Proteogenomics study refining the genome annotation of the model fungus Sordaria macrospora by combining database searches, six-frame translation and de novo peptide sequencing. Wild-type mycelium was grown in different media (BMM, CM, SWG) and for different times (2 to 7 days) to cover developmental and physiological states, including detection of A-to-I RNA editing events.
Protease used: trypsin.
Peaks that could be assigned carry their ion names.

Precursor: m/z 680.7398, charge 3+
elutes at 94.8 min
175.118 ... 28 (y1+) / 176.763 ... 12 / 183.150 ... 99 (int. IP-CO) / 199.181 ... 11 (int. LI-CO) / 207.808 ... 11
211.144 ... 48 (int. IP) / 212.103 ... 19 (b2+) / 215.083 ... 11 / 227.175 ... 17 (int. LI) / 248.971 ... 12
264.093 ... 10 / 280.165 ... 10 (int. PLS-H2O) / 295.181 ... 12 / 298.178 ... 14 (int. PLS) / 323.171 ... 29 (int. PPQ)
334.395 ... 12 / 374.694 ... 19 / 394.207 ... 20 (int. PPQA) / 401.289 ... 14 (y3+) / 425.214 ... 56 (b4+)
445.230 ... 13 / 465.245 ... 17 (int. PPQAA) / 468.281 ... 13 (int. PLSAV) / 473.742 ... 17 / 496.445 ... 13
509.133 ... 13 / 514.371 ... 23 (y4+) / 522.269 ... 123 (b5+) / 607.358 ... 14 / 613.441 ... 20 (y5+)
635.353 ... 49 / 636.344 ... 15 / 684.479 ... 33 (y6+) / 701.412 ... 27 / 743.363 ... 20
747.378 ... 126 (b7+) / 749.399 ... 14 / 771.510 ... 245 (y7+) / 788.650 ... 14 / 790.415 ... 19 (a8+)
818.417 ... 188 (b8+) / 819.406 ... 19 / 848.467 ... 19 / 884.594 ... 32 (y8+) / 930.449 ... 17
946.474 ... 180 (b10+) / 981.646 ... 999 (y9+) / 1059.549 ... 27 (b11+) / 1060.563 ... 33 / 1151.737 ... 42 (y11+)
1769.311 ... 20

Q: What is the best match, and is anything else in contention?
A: NPNVPPQAAGIPLSAVLILR
Confidence: 0.90
Competing matches: PNNVPPQAAGIPLSAVLILR (0.05)
The peaks leave doubt about the order of one residue pair.

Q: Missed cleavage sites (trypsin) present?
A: No missed cleavages.

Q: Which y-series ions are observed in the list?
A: y1, y3, y4, y5, y6, y7, y8, y9 and y11.

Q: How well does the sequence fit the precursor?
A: Error +4.1 ppm vs. calculated m/z 680.7370.